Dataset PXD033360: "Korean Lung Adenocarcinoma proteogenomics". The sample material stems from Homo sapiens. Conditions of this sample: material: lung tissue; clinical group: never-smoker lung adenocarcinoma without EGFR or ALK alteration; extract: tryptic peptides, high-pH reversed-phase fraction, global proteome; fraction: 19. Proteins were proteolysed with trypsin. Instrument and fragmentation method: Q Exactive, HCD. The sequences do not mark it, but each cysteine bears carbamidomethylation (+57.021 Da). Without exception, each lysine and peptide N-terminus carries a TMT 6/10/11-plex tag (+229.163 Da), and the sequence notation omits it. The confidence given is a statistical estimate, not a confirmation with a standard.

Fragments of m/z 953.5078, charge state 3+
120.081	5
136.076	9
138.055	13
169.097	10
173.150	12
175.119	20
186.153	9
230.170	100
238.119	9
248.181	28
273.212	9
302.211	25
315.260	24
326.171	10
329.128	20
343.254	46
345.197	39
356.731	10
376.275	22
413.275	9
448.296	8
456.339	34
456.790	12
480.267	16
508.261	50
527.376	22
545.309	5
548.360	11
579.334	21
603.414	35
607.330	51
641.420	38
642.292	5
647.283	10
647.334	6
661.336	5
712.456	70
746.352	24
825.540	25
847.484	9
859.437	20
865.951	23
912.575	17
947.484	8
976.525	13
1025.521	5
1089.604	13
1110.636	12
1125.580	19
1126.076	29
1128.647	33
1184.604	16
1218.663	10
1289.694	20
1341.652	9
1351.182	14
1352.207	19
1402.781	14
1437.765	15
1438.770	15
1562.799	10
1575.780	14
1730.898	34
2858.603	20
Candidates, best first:
1) IIANALSSEPACLAEIEEDKAR (prob. 90%)
Molecular formula: C117[13C]8H210N30[15N]2O41S | Precursor mass error: -8.6 ppm | Bond coverage: 17 of 21 | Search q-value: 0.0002 | Protein: DNA-dependent protein kinase catalytic subunit (PRKDC, P78527) | Organism: Homo sapiens | Measured neutral mass: 2857.502 Da | Stretches of unproven order: S8-E9, P10-A11, E18-D19, K20-A21
Identified fragments:
y1: 175.119
y3: 603.414
y3^2+: 302.211
y5: 847.484
y6: 976.525
y7: 1089.604
y7^2+: 545.309
y8: 1218.663
y9: 1289.694
y10: 1402.781
y11: 1562.799
y13: 1730.898
y13^2+: 865.951
b1: 343.254
b2: 456.339
b3: 527.376
b4: 641.420
b5: 712.456
b6: 825.540
b7: 912.575
b9: 1128.647
b9-H2O: 1110.636
b12-H2O: 1438.770
a1: 315.260
int. PA: 169.097
int. PAC: 329.128
int. PACLAE: 642.292
intact tag: 230.170